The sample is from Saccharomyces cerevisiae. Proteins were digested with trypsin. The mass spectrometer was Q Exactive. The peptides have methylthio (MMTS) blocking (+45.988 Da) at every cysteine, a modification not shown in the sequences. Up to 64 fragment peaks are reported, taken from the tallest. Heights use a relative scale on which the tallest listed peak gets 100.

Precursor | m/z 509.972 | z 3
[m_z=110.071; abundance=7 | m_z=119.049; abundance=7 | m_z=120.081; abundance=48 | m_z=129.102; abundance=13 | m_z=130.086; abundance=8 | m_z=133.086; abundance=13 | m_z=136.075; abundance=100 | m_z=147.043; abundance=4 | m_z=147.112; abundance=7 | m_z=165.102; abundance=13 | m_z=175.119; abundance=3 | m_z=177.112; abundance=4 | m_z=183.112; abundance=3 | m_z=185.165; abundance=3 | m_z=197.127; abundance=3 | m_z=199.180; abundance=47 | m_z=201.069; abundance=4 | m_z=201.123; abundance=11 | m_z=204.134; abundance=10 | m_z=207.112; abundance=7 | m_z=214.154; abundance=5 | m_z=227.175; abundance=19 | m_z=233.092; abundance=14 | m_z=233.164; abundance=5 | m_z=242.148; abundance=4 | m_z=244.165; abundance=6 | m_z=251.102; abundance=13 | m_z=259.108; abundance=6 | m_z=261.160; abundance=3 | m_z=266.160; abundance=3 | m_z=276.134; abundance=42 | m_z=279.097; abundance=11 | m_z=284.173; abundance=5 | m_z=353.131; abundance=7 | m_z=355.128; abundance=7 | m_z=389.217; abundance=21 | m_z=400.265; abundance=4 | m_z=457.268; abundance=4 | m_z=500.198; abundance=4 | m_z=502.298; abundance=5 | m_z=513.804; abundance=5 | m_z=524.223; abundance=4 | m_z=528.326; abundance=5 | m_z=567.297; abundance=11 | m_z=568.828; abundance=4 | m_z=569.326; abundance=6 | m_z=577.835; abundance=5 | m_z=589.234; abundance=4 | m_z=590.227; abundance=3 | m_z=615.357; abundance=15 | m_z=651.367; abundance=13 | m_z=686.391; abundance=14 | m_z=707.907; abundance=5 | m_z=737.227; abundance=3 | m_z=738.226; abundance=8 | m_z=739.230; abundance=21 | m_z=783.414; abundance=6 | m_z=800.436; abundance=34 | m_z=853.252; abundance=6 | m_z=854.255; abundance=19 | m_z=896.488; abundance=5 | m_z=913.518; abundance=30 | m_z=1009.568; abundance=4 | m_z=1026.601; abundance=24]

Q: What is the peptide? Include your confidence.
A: ILFQILNASQRPK
How sure: very strong, 99%

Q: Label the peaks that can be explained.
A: y1 147.112, y2 244.165, y3 400.265, y4 528.326, y5 615.357, y6 686.391, y7 800.436, y8 913.518, y8²⁺ 457.268, y9 1026.601, y9²⁺ 513.804, y10²⁺ 577.835, y11²⁺ 651.367, y12²⁺ 707.907, b2 227.175, b4 502.298, y1-H2O 129.102, y1-NH3 130.086, y7-NH3 783.414, y8-NH3 896.488, y9-NH3 1009.568, y10-H2O²⁺ 568.828, y10-NH3²⁺ 569.326, a2 199.180, int QI-CO 214.154, int LF-CO 233.164, int QI 242.148, int LF 261.160, int FQ 276.134, int LFQ 389.217, imm F 120.081

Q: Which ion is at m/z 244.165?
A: m/z 244.165 is y2: the last 2 residues (PK), charge 1+.

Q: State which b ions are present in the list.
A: b2 and b4.

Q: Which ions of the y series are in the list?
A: y1, y2, y3, y4, y5, y6, y7, y8, y9, y10, y11 and y12.